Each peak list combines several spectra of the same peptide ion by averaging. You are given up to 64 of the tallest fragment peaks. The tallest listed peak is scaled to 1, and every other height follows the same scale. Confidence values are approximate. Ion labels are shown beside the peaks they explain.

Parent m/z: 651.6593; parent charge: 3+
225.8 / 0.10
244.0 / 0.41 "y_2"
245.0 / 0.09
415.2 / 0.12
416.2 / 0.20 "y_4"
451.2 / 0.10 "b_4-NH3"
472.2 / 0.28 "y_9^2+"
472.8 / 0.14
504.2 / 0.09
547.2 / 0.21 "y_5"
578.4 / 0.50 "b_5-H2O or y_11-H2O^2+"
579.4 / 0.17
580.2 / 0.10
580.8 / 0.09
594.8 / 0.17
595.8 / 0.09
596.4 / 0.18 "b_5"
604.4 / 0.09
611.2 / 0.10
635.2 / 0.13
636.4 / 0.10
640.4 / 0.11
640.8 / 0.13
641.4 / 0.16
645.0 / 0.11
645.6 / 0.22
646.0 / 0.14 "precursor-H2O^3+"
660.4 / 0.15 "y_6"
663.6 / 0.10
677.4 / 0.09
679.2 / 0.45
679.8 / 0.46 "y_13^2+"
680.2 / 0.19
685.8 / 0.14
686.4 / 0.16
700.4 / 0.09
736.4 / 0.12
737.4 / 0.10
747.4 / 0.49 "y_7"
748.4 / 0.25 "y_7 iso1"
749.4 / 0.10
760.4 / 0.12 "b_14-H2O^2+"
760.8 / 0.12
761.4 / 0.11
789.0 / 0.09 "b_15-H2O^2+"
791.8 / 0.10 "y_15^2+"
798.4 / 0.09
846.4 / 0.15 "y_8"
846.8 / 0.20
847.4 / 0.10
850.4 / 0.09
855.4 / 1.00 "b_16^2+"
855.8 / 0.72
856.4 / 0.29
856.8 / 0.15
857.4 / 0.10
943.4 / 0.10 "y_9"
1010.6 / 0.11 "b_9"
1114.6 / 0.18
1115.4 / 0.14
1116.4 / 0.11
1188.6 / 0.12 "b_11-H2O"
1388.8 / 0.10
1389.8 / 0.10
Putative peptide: EKLPQPSDDPVSLMGDPK (0.99)
PTMs: none | Formula: C84H137N21O30S | Backbone bonds with an ion: 9 of 17

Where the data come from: Origin (species): Danio rerio. The fragments were produced by CID. Fragment tolerance: 0.5 m/z.